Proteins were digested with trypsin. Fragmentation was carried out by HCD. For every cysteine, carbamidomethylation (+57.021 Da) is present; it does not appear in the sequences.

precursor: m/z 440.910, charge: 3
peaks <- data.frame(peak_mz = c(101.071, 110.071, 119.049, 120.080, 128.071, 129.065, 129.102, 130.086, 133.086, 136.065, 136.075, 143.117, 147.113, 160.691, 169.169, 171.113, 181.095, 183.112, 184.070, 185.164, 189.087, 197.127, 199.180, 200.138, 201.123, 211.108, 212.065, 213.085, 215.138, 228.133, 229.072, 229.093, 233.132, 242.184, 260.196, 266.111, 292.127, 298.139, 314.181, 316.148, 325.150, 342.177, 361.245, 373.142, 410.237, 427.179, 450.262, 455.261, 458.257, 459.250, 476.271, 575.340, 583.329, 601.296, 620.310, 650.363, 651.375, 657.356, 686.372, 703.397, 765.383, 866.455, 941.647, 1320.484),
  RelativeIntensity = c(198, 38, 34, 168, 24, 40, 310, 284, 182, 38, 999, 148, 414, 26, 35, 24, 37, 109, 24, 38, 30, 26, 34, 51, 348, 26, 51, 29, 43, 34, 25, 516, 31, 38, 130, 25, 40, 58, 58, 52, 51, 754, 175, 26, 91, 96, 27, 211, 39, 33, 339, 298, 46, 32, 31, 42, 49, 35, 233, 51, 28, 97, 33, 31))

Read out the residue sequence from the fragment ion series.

Taking the precursor at m/z 440.910 with its charge of 3+, we get a neutral mass of 1319.708 Da.

y series, read from the C-terminus, beginning at water plus a proton (19.018):
y1 147.113: +128.095 = K
y2 260.196: +113.083 = L/I
y3 361.245: +101.049 = T
y4 476.271: +115.026 = D
y5 575.340: +99.069 = V
y6 703.397: +128.057 = Q
y7 866.455: +163.058 = Y
The last y ion falls 454.26 short of MH+, which corresponds to a stretch that the mass alone does not identify

With a proton (1.007) as the starting point, the b ladder from the N-terminus reads:
b2 229.093: +228.086 = maybe M + P, or N + N; order not shown
b3 342.177: +113.084 = L/I
b4 455.261: +113.084 = L/I

So far the sequence reads <gap 228.086>LLYQVDTLK, with masses in place of the unread parts. Read L as L or I.

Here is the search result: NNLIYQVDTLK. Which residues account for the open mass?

228.086 Da is NN, whose residues add up to 228.086.
Calculated mass 1319.709 Da; observed 1319.708 Da.

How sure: confident, 99%
Identified fragments:
immonium Y: 136.08
b(3): 342.18
b(2): 229.09
y(1): 147.11
y(4): 476.27
y(1)-H2O: 129.10
y(5): 575.34
y(1)-NH3: 130.09
y(6)-NH3: 686.37
b(4): 455.26
immonium Q: 101.07
y(3): 361.25
y(2): 260.20
y(7): 866.46
a(3): 314.18
internal VDT-H2O: 298.14
internal VDT: 316.15
b(3)-NH3: 325.15
y(6): 703.40
internal NL-CO: 200.14
b(2)-NH3: 212.07
internal TL: 215.14
internal YQ: 292.13
y(4)-H2O: 458.26
y(2)-H2O: 242.18
internal NL: 228.13
b(5)-NH3: 601.30
internal TL-H2O: 197.13